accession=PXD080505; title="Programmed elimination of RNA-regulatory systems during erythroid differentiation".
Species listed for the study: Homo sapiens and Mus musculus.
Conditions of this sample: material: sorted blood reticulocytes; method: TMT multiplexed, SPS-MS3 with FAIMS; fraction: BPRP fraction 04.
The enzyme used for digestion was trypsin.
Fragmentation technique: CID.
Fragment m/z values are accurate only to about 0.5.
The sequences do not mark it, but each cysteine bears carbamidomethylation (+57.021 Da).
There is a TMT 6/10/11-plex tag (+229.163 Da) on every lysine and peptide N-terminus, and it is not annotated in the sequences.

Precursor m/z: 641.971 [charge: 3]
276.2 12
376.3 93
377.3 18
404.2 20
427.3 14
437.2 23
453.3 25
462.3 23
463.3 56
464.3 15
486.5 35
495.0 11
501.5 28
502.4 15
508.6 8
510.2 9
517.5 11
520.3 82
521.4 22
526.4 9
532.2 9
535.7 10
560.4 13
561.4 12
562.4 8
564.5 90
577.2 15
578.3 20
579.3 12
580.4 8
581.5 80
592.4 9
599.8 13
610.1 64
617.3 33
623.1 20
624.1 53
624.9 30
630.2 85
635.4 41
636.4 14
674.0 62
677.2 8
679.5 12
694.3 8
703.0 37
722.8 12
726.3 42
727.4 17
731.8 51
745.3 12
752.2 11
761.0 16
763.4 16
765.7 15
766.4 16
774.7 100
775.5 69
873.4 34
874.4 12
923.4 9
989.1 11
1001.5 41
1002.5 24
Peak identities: 376.3: y1, 377.3: y1 isotope, 404.2: a2, 462.3: y7++, 463.3: y2, 464.3: y2 isotope, 501.5: b6++, 520.3: y3, 521.4: y3 isotope, 526.4: y8++, 577.2: b3-H2O, 581.5: b7++, 599.8: y9++, 610.1: b8++, 635.4: y4, 636.4: y4 isotope, 703.0: b10++, 726.3: b4, 727.4: b4 isotope, 731.8: b11++, 763.4: y6, 774.7: b12++, 873.4: b5, 874.4: b5 isotope, 923.4: y7, 1001.5: b6, 1002.5: b6 isotope
Likeliest peptide: SDYMFQCGADGSK, 99%
Modifications: only the fixed ones | Theoretical neutral mass: 1922.8908 Da | Backbone bonds with an ion: 9 of 12